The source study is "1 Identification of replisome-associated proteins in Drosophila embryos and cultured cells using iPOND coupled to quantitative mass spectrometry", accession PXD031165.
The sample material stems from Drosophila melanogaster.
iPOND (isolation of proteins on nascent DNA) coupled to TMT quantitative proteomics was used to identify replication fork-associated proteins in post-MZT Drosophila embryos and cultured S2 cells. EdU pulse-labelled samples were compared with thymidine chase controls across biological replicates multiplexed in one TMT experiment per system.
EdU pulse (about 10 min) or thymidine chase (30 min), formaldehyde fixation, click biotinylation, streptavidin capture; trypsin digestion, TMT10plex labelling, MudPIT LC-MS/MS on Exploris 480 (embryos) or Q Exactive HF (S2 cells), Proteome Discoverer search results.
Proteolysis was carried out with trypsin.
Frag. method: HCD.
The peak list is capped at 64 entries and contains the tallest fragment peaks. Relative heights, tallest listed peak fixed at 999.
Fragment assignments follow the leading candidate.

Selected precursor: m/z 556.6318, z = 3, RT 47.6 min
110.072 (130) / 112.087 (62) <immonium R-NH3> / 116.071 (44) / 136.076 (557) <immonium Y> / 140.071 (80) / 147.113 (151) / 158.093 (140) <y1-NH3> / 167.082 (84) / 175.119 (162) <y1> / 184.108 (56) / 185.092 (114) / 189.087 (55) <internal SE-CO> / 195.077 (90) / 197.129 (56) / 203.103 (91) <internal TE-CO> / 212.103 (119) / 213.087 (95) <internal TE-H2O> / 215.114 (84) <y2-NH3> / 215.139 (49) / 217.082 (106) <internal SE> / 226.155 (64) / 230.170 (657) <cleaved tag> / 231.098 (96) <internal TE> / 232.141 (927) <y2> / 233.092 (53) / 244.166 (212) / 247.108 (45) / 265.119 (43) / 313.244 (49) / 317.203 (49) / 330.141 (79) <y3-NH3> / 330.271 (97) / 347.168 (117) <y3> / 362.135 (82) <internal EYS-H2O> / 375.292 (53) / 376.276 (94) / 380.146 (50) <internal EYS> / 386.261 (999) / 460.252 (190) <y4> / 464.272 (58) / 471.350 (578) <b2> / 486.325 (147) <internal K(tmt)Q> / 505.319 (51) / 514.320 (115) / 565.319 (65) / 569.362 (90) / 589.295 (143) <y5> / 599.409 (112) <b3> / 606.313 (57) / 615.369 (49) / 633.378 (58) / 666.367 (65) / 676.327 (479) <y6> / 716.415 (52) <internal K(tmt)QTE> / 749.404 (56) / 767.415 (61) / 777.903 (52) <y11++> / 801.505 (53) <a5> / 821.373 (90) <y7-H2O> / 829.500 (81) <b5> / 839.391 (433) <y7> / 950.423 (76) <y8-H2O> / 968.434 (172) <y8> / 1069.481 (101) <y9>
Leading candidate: IK(tmt)QTEYSEIDGR
Conf.: confident, 99%
Mods: a TMT 6/10/11-plex tag on K2
Chemical formula: C69[13C]4H119N18[15N]O25
Theoretical neutral mass: 1666.8729 Da
Precursor mass error: +0.4 ppm
Share of listed intensity explained: 64%
Bond coverage: 11 of 11
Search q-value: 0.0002
Protein: Lamin Dm0 (Lam, P08928)
Residues the ladder does not order: none